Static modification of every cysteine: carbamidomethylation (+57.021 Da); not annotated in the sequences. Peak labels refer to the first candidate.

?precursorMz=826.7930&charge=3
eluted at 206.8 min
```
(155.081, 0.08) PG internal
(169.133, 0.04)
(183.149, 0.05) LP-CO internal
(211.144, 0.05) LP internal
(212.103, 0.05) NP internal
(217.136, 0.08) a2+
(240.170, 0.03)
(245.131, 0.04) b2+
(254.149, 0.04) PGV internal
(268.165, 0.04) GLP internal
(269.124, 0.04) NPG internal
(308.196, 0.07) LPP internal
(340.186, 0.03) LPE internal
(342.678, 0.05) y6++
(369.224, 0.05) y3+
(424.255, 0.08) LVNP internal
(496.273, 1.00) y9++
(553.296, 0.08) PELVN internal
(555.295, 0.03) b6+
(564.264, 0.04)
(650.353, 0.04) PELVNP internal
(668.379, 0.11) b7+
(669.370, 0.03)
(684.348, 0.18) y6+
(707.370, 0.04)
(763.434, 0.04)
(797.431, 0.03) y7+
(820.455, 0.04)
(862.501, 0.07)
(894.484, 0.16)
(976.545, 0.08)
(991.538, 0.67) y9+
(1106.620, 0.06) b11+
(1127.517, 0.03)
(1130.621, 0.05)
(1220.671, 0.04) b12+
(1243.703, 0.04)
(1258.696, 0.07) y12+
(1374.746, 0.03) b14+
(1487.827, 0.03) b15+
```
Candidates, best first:
1) IMPGVGLPELVNPGLPPLPSMPPR: good
PTMs: none
Theoretical neutral mass: 2477.3538 Da
Mass error: +1.3 ppm
Backbone bonds with an ion: 10 of 23
Source protein: Golgi reassembly-stacking protein 2 (GORASP2, Q9H8Y8)
Protein positions: 327-350
Organism: Homo sapiens
Precursor neutral mass: 2477.357 Da

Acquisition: Sample organism: Homo sapiens. Tandem mass spectra were obtained by HCD.